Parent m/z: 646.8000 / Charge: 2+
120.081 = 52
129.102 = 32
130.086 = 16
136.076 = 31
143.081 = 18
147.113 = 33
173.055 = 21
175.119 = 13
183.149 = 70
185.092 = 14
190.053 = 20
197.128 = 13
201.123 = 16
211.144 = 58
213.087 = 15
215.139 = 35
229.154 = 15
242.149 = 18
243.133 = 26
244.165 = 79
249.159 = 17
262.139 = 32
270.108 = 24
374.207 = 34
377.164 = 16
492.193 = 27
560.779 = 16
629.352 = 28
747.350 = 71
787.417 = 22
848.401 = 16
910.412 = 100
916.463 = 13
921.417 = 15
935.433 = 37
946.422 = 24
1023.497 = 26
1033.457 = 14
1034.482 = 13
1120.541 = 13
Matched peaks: y1 (147.113); y2 (262.139); y3 (377.164); y4 (492.193); y7 (747.350); y8 (910.412); y9 (1023.497); y10 (1120.541); y10^2 (560.779); b1 (173.055); b2 (270.108); y1-18 (129.102); y1-17 (130.086); PLY internal (374.207); immonium Y (136.076)
Candidate sequences:
- [Carbamyl]-EPLYVGVDDDK (0.99)
Theoretical neutral mass: 1291.5932 Da
Precursor mass error: -6.0 ppm
Share of listed intensity explained: 43%
Cleavages seen: 8 of 10
Observed mass: 1291.585 Da

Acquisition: The sample under study is from Homo sapiens. Sample conditions: run type: fraction series; strain: HEK293; material: cells; dose: 250 µg peptide; fraction: 01. Cleaved with trypsin. Acquired with HCD fragmentation.